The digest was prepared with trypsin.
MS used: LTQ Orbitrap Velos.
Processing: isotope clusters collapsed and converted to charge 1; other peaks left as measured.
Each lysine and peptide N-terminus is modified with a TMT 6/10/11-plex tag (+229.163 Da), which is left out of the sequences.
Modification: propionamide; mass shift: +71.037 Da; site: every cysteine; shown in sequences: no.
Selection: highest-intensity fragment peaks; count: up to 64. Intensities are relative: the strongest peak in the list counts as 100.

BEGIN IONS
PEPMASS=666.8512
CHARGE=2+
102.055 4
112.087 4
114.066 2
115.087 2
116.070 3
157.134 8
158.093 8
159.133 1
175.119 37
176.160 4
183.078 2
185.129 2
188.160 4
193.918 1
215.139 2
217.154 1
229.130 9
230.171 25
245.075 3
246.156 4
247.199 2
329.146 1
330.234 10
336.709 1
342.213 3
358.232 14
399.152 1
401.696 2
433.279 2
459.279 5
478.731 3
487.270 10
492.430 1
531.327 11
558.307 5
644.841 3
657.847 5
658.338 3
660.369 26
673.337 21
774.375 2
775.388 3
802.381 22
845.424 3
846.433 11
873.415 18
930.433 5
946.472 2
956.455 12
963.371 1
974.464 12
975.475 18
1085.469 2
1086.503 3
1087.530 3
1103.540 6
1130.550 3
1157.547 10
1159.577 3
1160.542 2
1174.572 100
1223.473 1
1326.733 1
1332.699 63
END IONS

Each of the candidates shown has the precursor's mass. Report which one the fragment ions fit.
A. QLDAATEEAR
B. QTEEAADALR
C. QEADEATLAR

C (QEADEATLAR). Compare the matched b and y ions: 5 for A, 5 for B and 14 for C.

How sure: 0.99
Identified fragments: 102.055 -> imm. E, 112.087 -> imm. R-NH3, 157.134 -> int(LA-CO), 158.093 -> y1-NH3, 175.119 -> y1, 185.129 -> int(LA), 215.139 -> int(TL), 229.130 -> y2-NH3, 230.171 -> whole tag, 245.075 -> int(DE), 246.156 -> y2, 330.234 -> a1, 342.213 -> y3-NH3, 358.232 -> b1, 459.279 -> a2, 487.270 -> b2, 531.327 -> y5, 558.307 -> b3, 657.847 -> p-H2O++, 658.338 -> p-NH3++, 660.369 -> y6, 673.337 -> b4, 775.388 -> y7, 802.381 -> b5, 845.424 -> a6, 846.433 -> y8, 873.415 -> b6, 946.472 -> a7, 956.455 -> b7-H2O, 974.464 -> b7, 975.475 -> y9, 1332.699 -> p